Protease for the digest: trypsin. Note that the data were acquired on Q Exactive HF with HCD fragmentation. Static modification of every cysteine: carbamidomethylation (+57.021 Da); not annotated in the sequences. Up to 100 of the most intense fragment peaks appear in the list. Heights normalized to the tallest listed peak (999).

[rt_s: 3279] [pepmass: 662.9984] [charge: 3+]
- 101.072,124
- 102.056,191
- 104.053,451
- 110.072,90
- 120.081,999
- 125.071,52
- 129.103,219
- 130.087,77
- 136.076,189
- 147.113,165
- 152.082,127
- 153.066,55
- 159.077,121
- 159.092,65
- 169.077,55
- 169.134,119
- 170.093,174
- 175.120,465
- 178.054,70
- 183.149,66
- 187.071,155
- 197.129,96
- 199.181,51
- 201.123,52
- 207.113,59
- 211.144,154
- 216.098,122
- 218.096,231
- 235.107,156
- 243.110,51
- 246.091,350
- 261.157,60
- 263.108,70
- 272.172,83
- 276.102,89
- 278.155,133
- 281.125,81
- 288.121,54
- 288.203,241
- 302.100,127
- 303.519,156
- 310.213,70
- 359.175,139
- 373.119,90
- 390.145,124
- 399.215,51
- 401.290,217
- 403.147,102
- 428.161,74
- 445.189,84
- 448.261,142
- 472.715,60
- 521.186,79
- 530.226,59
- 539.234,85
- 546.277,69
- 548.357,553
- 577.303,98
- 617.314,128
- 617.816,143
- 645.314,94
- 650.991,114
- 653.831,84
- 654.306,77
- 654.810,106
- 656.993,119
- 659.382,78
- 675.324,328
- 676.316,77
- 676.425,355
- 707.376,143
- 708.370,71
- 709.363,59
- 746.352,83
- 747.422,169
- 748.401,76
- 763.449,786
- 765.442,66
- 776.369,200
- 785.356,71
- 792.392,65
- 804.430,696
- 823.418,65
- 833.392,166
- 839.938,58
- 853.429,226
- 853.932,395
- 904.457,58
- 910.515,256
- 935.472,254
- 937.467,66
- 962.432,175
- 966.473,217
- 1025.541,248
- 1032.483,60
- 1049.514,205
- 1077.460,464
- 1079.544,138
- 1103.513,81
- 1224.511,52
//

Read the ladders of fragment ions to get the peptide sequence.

A precursor at m/z 662.9984 with charge 3+ means a neutral mass of 1985.973 Da.

The y series goes from the C-terminus, and its starting value is water plus a proton (19.018):
y1 175.120: +156.102 = R
y2 288.203: +113.083 = L/I
y3 401.290: +113.087 = L/I
y4 548.357: +147.067 = F
y5 676.425: +128.068 = Q
y6 763.449: +87.024 = S
y7 910.515: +147.066 = F
y8 1025.541: +115.026 = D
Spacing between the final y ion and MH+: 961.44 = an unresolved gap

Start at 1.007 (a proton) and follow the b series from the N-terminus:
b? 243.110: +242.103 = a gap that may be N + Q (this step gives no order)
b? 399.215: +156.105 = R
b? 546.277: +147.062 = F
b? 675.324: +129.047 = E
b? 776.369: +101.045 = T
b? 833.392: +57.023 = G
b? 962.432: +129.040 = E
b? 1077.460: +115.028 = D
b? 1224.511: +147.051 = F

Sequence with mass gaps: <gap 242.103>RFETGEDFSQFLLR. Mass does not tell L from I, so L stands for either.

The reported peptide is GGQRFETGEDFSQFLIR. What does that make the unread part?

GGQ weighs 242.102, for the gap of 242.103.
Its calculated mass is 1985.960 Da, and the precursor gives 1985.973.

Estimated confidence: 99%
Assignments: [(101.072, "imm. Q"), (102.056, "imm. E"), (120.081, "imm. F"), (175.120, "y1"), (243.110, "b3"), (288.121, "int ETG"), (288.203, "y2"), (302.100, "int GED"), (399.215, "b4"), (401.290, "y3"), (403.147, "int TGED"), (472.715, "b9-H2O^2"), (530.226, "b10-H2O^2"), (539.234, "b10^2"), (546.277, "b5"), (548.357, "y4"), (656.993, "prec-H2O^3"), (659.382, "y5-NH3"), (675.324, "b6"), (676.425, "y5"), (763.449, "y6"), (776.369, "b7"), (833.392, "b8"), (910.515, "y7"), (962.432, "b9"), (1025.541, "y8"), (1077.460, "b10"), (1224.511, "b11")]